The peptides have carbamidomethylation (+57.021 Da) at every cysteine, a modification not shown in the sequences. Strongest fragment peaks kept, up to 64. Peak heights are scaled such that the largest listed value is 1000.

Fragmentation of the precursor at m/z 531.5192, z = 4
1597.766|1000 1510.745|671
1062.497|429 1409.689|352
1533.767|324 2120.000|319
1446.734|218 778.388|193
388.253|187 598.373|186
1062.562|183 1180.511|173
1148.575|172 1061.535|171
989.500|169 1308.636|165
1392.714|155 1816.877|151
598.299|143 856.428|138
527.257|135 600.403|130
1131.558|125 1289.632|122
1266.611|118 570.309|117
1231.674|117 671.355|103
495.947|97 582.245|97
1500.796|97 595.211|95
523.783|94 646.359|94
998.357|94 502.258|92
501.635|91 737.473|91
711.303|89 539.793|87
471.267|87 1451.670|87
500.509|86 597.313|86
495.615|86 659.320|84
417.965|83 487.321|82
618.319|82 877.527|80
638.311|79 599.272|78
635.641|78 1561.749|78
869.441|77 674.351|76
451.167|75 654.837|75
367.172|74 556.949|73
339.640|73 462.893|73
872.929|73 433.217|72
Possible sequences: {"ALNNLSTTDDHGM[+15.9949]HIVGLAK": "99%"}
Mods: oxidation on M13
Elemental formula: C89H147N27O31S
Intensity explained: 41%
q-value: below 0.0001
Precursor neutral mass: 2122.048 Da
Residues the ladder does not order: A1-L5, G12-M13, G17-K20
What each peak is:
y15	1597.77
y14	1510.75
y13	1409.69
y15-CH4SO	1533.77
y14-CH4SO	1446.73
y4	388.25
y10-NH3	1061.54
y12	1308.64
precursor-NH3++++	527.26
y6	600.40
y7	737.47
y10++	539.79
y9++	471.27
y11++	597.31
y5	487.32
y9-CH4SO	877.53

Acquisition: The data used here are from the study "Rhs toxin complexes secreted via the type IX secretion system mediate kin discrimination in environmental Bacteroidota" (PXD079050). The material is from Chryseobacterium nematophagum. Recorded for this sample: material: culture supernatant (secreted proteins); time: overnight culture; extract: TCA precipitation. Proteolysis: trypsin. Spectra were acquired on timsTOF HT.